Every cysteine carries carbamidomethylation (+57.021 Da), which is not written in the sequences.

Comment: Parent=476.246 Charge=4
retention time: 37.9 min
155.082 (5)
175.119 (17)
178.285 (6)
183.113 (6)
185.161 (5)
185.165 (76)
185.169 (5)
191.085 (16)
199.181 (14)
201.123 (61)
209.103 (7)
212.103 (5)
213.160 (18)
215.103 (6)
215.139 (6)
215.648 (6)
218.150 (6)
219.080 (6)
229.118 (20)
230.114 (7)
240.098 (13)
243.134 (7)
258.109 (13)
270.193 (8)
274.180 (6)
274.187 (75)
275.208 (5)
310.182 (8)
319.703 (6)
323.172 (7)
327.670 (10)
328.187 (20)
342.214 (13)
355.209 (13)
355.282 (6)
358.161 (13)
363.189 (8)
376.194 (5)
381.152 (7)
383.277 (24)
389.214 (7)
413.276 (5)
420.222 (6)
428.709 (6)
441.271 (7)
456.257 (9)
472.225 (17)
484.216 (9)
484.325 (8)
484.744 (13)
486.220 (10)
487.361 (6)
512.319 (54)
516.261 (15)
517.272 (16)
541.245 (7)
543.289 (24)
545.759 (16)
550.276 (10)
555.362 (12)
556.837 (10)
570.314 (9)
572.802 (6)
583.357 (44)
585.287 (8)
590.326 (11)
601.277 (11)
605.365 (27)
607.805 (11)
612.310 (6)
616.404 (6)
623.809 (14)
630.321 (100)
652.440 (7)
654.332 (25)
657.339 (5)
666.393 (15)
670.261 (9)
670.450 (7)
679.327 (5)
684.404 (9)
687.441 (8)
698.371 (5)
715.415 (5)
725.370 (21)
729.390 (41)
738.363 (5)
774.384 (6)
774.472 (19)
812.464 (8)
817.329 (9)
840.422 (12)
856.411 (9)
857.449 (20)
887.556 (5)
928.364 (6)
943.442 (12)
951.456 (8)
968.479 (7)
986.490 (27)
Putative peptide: RLIEATQFSMAHQDVR (high)
Modified residues: none
Theoretical neutral mass: 1900.9578 Da
Bond coverage: 14 of 15
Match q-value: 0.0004
Taxon: Escherichia coli
Peak identities:
175.119  y1
270.193  b2
274.187  y2
327.670  y5^2+
355.282  a3
363.189  y6^2+
381.152  HQD internal
383.277  b3
389.214  y3
428.709  y7^2+
472.225  y8^2+
484.325  a4
512.319  b4
517.272  y4
545.759  y9^2+
555.362  a5
583.357  b5
601.277  y10-17^2+
654.332  y5
666.393  b6-18
684.404  b6
725.370  y6
812.464  b7
856.411  y7
943.442  y8

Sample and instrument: The material is from Escherichia coli. Anti-FLAG pulldown with TEV elution; sulfo-SDA crosslinking (50-1000 µM) with UV stimulation at 365 nm; LysC/trypsin digestion; Superdex peptide SEC fractionation; nanoLC on 50 cm EASY-Spray C18; Orbitrap Fusion Lumos DDA with HCD; xiSEARCH. The sample: run type: fraction series; strain: K12; material: affinity pull-down eluate from cell lysate; genotype: SPA-tagged nusG; treatment: anti-FLAG pull-down, bait NusG; extract: sulfo-SDA crosslinked tryptic peptides, peptide size exclusion fraction; fraction: SEC fraction 10. Protease: trypsin. Mass spectrometer: Orbitrap Fusion Lumos.